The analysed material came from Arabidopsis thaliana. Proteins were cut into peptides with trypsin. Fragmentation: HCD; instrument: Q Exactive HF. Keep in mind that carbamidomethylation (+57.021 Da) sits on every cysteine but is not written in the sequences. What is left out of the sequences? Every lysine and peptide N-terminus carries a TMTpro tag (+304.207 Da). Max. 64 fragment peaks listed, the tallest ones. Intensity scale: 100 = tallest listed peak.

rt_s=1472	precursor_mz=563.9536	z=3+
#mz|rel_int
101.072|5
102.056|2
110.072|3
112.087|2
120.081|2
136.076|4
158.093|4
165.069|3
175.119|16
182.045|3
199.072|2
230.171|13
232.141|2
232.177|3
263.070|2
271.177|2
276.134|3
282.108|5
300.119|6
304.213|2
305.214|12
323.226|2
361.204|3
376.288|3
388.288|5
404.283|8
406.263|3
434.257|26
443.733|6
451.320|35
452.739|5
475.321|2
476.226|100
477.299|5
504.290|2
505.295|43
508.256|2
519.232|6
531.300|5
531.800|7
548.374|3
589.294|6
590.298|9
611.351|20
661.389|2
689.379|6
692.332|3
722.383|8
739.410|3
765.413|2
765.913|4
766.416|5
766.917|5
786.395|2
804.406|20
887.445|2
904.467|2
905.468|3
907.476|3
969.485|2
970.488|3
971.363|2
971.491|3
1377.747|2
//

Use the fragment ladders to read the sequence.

The precursor at m/z 563.9536 with charge 3+ has a neutral mass of 1688.839 Da.

y series, C-terminal residue first, counted from water plus a proton (19.018):
y1 451.320: +432.302 = K(+304.21)
y2 611.351: +160.031 = C(+57.02)
y3 739.410: +128.059 = Q
Last y ion to MH+: 950.44 = a stretch that the mass alone does not identify

Reading the b ions from the N-terminus, with a proton (1.007) as the start:
b1 434.257: +433.250 = E with the terminal +304.21
b2 505.295: +71.038 = A
b4 689.379: +184.084 = tentatively P + S, order unknown
b5 804.406: +115.027 = D

b 804.406 plus y 739.410 differs from the neutral mass plus two protons by 147.04 = M(+15.99)

Partial sequence: EA[gap 184.084]DM[Oxidation]QCK.

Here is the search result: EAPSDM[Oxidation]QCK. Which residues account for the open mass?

184.084 Da is PS, whose residues add up to 184.085.
Peptide mass: 1688.836 Da (calculated).

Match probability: 0.99
Annotated peaks: [(451.320, "y1+"), (611.351, "y2+"), (739.410, "y3+"), (434.257, "b1+"), (505.295, "b2+"), (689.379, "b4+"), (804.406, "b5+"), (722.383, "y3-NH3+"), (786.395, "b5-H2O+"), (887.445, "b6-CH4SO+"), (406.263, "a1+"), (477.299, "a2+"), (661.389, "a4+"), (282.108, "PSD-H2O internal"), (300.119, "PSD internal"), (101.072, "immonium Q"), (102.056, "immonium E"), (305.214, "intact tag")]